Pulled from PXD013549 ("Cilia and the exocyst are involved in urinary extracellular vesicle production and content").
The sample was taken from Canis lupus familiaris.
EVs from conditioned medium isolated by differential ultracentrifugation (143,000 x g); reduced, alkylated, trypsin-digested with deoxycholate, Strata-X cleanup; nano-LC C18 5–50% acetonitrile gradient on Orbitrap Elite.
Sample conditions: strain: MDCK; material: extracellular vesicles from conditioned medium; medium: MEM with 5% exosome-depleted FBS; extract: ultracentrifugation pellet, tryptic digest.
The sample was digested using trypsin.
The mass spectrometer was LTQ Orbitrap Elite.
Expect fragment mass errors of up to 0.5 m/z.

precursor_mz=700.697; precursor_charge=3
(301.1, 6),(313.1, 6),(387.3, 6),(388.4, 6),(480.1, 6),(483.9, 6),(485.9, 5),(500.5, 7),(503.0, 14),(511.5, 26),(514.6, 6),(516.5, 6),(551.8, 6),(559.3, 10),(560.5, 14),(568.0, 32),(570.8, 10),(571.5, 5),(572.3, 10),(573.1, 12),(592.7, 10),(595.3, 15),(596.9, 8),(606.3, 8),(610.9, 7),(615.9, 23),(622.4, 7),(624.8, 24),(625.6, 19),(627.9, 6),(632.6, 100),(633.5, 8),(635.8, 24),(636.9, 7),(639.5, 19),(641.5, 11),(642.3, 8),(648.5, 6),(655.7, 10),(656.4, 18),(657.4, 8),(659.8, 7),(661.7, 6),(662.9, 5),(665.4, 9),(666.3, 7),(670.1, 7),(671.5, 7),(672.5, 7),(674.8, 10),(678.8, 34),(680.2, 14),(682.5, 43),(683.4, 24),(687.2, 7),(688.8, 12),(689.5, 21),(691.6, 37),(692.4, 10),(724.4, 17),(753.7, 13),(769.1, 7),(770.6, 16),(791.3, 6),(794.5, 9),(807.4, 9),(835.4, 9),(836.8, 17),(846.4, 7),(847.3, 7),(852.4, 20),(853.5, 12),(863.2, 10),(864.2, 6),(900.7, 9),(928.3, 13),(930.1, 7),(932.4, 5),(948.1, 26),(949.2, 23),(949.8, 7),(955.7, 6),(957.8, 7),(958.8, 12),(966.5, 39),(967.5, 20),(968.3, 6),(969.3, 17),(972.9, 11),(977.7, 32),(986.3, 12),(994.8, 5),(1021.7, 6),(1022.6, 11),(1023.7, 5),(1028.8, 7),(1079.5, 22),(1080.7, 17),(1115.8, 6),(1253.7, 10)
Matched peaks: 595.3: y5 | 724.4: y6 +E | 852.4: y7 +Q | 966.5: y8 +N | 1079.5: y9 +I | 596.9: y10++ +I | 836.8: y14++ | 900.7: y15++ +K | 301.1: b3 +NAD | 1021.7: b9 | 511.5: b9++ | 568.0: b10++ +I | 624.8: b11++ +N | 688.8: b12++ +Q | 753.7: b13++ +E | 846.4: b15++ +GE | 928.3: b16++ +Y | 977.7: b17++ +V | 835.4: y7-NH3 | 615.9: b11-H2O++ | 853.5: y7 isotope | 967.5: y8 isotope | 1080.7: y9 isotope
First choice: NADKHKDVIINQEGEYVK (confidence 99%)
PTMs: none
Elemental formula: C91H146N26O31
Monoisotopic mass: 2099.0647 Da
Explained intensity: 30%
Cleavages seen: 11 of 17
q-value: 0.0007
Source protein: Echinoderm microtubule-associated protein-like 4 (EML4, A0A8C0Z766)
Neutral mass: 2099.069 Da
Order not shown by the fragments: N1-D3, H5-V8, G14-E15